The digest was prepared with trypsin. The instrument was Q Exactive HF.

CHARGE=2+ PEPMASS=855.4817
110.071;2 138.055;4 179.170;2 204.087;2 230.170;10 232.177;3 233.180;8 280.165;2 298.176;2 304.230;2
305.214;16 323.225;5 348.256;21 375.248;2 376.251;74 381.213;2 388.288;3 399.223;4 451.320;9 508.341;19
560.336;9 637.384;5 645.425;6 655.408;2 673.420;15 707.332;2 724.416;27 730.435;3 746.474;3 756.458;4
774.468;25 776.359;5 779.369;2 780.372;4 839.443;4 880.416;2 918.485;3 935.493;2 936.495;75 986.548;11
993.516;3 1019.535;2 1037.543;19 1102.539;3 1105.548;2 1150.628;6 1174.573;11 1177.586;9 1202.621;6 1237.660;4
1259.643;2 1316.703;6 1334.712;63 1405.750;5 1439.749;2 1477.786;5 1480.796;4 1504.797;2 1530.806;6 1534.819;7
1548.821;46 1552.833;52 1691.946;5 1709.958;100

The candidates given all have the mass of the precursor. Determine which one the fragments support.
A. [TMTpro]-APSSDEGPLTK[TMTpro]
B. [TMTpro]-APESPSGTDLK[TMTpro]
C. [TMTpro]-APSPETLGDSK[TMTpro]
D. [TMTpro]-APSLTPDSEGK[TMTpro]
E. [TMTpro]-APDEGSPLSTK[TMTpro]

D, that is, [TMTpro]-APSLTPDSEGK[TMTpro]. Count the b and y ions that match: 7 for A, 5 for B, 7 for C, 17 for D and 5 for E.

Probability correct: 0.99
Fragment annotation: 451.320 [y1], 508.341 [y2], 637.384 [y3], 724.416 [y4], 839.443 [y5], 936.495 [y6], 1037.543 [y7], 1150.628 [y8], 1237.660 [y9], 1334.712 [y10], 376.251 [b1], 560.336 [b3], 673.420 [b4], 774.468 [b5], 986.548 [b7], 1202.621 [b9], 1259.643 [b10], 918.485 [y6-H2O], 1019.535 [y7-H2O], 1316.703 [y10-H2O], 655.408 [b4-H2O], 756.458 [b5-H2O], 348.256 [a1], 645.425 [a4], 746.474 [a5], 1709.958 [prec], 280.165 [int PSL-H2O], 298.176 [int PSL], 399.223 [int PSLT], 305.214 [whole tag]